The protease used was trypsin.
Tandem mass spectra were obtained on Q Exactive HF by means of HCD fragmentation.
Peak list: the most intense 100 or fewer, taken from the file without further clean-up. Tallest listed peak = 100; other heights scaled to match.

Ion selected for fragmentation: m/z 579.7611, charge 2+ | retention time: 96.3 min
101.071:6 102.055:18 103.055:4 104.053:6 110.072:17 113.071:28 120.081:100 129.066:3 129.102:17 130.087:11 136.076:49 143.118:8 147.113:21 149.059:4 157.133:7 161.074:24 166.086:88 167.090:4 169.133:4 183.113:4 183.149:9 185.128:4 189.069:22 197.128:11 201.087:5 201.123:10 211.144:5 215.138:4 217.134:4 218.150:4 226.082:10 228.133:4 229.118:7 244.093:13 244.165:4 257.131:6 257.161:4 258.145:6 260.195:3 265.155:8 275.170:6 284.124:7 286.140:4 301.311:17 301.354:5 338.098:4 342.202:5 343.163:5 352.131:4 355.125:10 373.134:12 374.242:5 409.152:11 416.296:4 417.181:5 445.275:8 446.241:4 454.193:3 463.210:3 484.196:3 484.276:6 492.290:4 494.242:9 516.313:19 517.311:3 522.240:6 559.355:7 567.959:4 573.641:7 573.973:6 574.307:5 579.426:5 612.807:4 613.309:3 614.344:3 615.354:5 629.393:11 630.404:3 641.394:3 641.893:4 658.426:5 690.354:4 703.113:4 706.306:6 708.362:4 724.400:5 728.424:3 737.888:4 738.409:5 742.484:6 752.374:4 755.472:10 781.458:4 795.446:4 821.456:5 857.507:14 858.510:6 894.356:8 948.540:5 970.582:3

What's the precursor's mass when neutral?
A neutral mass of 1157.508 Da follows from (m/z − 1.00728) × 2.

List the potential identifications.
1. GMYGIENEVF, probability 98%

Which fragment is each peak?
mz,ion
166.086,y1
265.155,y2
189.069,b2
352.131,b3
409.152,b4
522.240,b5
894.356,b8
161.074,a2
494.242,a5
343.163,NEV internal
355.125,ENE-H2O internal
373.134,ENE internal
102.055,imm. E
104.053,imm. M
120.081,imm. F
136.076,imm. Y
167.090,y1 iso1

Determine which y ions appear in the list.
y1 and y2.

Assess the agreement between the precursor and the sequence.
With a calculated m/z of 579.7604, the error comes to +1.2 ppm.

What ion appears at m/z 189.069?
The ion observed at m/z 189.069 is b2. It represents the first 2 residues (GM), charge 1+.

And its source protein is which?
L-lactate dehydrogenase B chain (Ldhb, P16125), residues 280 to 289.